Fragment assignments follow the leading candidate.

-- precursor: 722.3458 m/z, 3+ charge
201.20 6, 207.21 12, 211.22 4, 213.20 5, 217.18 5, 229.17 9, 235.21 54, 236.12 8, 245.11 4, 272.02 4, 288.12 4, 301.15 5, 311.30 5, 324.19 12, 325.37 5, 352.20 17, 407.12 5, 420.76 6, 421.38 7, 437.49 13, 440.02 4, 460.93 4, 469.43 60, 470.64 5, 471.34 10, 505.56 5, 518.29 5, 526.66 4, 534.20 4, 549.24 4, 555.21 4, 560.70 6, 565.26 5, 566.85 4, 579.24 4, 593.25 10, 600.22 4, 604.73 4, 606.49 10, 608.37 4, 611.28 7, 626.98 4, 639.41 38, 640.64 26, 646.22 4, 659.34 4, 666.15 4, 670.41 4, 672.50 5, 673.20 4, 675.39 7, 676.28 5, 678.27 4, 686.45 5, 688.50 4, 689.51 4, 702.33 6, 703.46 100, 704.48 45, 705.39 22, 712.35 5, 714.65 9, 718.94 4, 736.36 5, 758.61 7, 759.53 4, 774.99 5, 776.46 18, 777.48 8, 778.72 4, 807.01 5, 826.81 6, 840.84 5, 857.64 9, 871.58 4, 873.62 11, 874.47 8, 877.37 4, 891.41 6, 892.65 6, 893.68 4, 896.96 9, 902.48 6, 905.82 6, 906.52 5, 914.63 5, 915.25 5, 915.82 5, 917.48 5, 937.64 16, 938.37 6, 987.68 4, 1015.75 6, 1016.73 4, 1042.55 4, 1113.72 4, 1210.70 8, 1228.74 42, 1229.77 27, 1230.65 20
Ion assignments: 606.49 [y5], 703.46 [y6 +P], 937.64 [y8 +PH], 469.43 [y8²⁺], 758.61 [b7], 1042.55 [b9 +FH], 1113.72 [b10 +A], 1228.74 [b11 +D], 207.21 [b2-H2O], 759.53 [b7 isotope], 1229.77 [b11 isotope]
Interpretation: [-17.0265]-QLLDTGFFHADPHPGNM[+15.9949]IR
Reliability: 99%
Modified residues: cyclisation to pyroglutamate on the N-terminus and oxidation on M17; Chemical formula: C97H141N27O28S; Theoretical neutral mass: 2164.0160 Da; Precursor error: -0.2 ppm; Observed mass: 2164.016 Da; Stretches of unproven order: Q1-F7, F8-H9, P12-H13, G15-R19

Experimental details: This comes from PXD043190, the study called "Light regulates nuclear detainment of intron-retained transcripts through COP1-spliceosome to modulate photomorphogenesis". Sample from Arabidopsis thaliana. The protease here was trypsin. Which instrument and fragmentation? Orbitrap Fusion and HCD. Fragment tolerance: 0.5 m/z.